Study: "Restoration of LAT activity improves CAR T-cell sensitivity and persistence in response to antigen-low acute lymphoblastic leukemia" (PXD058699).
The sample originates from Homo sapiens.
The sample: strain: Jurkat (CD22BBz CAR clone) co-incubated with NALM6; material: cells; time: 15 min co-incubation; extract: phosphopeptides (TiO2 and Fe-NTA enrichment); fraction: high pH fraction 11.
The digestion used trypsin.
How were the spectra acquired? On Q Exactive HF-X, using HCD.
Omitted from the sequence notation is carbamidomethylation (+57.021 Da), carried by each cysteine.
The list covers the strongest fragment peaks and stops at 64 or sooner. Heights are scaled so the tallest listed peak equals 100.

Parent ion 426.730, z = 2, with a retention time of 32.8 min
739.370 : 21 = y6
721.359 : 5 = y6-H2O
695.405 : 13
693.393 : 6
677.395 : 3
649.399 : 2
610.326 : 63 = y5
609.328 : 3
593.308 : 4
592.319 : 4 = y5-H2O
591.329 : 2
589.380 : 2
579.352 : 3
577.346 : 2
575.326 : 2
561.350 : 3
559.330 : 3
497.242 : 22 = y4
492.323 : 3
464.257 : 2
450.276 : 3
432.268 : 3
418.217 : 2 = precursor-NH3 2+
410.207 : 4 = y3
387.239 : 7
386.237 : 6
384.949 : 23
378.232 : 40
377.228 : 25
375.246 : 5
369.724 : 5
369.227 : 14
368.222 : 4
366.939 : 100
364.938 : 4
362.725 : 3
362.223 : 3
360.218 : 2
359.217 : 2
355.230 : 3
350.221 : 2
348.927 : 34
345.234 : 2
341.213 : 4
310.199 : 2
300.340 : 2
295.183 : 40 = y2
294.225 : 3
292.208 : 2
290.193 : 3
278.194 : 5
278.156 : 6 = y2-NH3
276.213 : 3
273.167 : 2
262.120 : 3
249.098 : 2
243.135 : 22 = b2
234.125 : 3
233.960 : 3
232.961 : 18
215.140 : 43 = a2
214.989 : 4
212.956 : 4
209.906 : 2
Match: LELSDNR(+6)
ID confidence: 99%
Modified residues: a heavy SILAC label on R7 | Elemental formula: C28[13C]6H59N11O14 | Calculated mass: 851.4444 Da | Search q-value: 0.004 | Protein match: Acidic leucine-rich nuclear phosphoprotein 32 family member A (ANP32A, P39687) | Taxon: Homo sapiens | Residues the ladder does not order: N6-R7